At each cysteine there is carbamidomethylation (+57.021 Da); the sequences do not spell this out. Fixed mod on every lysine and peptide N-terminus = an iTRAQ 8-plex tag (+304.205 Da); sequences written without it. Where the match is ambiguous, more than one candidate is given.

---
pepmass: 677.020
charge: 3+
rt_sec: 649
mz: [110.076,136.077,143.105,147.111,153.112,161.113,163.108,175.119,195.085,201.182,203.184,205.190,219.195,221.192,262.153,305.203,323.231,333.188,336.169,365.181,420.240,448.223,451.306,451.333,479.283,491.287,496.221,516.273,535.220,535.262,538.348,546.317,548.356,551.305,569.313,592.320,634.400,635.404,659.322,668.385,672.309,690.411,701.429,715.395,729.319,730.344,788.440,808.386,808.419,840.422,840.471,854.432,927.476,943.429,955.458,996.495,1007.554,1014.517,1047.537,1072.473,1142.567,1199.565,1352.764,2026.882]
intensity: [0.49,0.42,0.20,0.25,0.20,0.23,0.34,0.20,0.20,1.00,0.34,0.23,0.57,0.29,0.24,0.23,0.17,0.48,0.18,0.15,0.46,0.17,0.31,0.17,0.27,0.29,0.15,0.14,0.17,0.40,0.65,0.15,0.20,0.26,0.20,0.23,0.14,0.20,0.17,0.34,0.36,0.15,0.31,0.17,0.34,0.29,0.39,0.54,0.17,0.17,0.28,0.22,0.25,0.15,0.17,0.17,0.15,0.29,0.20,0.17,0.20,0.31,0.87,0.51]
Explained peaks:
y2 538.348
y4 788.440
b2 569.313
b3 668.385
b6 927.476
b7 1014.517
b8 1142.567
b2-H2O 551.305
b7-H2O 996.495
imm Y 136.077
Call: TYVGDSSQVSYSK
Match confidence: high
Modifications: only the fixed ones | Molecular formula: C75[13C]14H141N21[15N]2O30 | Calculated mass: 2028.0625 Da | Matched intensity: 17% | Backbone bonds with an ion: 7 of 12 | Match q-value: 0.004 | Neutral mass: 2028.038 Da | Residues the ladder does not order: T1-Y2, G4-S6, S10-Y11, S12-K13

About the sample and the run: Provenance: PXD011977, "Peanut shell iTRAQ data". Sample species: Arachis hypogaea. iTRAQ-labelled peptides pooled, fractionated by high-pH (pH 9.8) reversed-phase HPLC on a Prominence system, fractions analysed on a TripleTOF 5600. Sample conditions: run type: fraction series; material: shell; extract: high-pH reversed-phase peptide fraction; itraq channels: mixed treatment conditions. Enzyme used for proteolysis: trypsin. Instrument: TripleTOF 5600.